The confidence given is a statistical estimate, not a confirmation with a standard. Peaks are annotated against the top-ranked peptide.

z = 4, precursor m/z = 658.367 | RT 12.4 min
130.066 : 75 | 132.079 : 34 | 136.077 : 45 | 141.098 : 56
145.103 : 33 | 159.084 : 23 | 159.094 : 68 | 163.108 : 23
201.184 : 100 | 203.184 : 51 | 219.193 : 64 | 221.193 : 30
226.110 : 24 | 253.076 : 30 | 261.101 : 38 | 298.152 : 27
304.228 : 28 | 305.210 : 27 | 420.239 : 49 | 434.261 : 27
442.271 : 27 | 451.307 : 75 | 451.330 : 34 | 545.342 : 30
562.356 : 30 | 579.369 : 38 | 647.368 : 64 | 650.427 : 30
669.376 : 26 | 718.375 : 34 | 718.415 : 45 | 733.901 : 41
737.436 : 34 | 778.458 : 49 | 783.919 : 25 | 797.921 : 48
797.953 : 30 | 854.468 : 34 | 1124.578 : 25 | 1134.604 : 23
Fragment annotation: 451.307 [y1], 579.369 [y2], 650.427 [y3], 737.436 [y4], 647.368 [y8^2], 442.271 [b1], 669.376 [b10^2], 733.901 [b11^2], 797.921 [b12^2], 854.468 [b13^2], 562.356 [y2-17], 159.094 [imm. W], 305.210 [whole tag]
ID: (itraq8)-HGTLRPGVTNEQLWSAQK(itraq8), very likely, 90%
Mods: an iTRAQ 8-plex tag on the N-terminus and an iTRAQ 8-plex tag on K18
Matched intensity: 34%
Backbone bonds with an ion: 9 of 17
Organism: Rattus norvegicus
Neutral mass: 2629.439 Da

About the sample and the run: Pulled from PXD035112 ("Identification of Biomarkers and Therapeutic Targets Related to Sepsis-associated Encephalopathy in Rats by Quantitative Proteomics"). The specimen is from Rattus norvegicus. Enzyme used for proteolysis: trypsin. Instrument | TripleTOF 5600.